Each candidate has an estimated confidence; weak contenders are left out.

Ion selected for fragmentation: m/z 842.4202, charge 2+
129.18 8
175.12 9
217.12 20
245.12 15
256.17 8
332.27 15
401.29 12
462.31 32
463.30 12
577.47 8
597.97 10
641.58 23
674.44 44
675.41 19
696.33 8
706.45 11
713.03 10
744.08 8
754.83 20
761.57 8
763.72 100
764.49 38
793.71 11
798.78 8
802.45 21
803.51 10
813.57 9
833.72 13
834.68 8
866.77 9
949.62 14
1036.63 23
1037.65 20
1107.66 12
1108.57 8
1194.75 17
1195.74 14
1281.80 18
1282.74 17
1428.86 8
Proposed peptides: {"SAPFSSASFKPDTVSR": "almost certain"}
PTMs: none; Chemical formula: C74H114N20O25; Calculated mass: 1682.8264 Da; Precursor error: -0.3 ppm; Matched intensity: 66%; Order not shown by the fragments: S1-A2, S6-A7, P11-D12, T13-S15
Fragment assignments:
m/z 175.12: y1
m/z 245.12: y2-NH3
m/z 256.17: b3
m/z 462.31: y4
m/z 463.30: y4 M+1
m/z 577.47: y5 or b6
m/z 597.97: y11++
m/z 641.58: y12++
m/z 674.44: y6
m/z 675.41: y6 M+1
m/z 763.72: y14++
m/z 802.45: y7
m/z 803.51: y7 M+1
m/z 833.72: p-H2O++
m/z 949.62: y8
m/z 1036.63: y9
m/z 1107.66: y10 or b11
m/z 1194.75: y11
m/z 1195.74: y11 M+1
m/z 1281.80: y12
m/z 1282.74: y12 M+1
m/z 1428.86: y13

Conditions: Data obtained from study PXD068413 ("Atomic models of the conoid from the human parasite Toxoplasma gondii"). The specimen is from Toxoplasma gondii. Digestion was done with trypsin. MS used: Orbitrap Eclipse. Fragment m/z values are accurate only to about 0.5.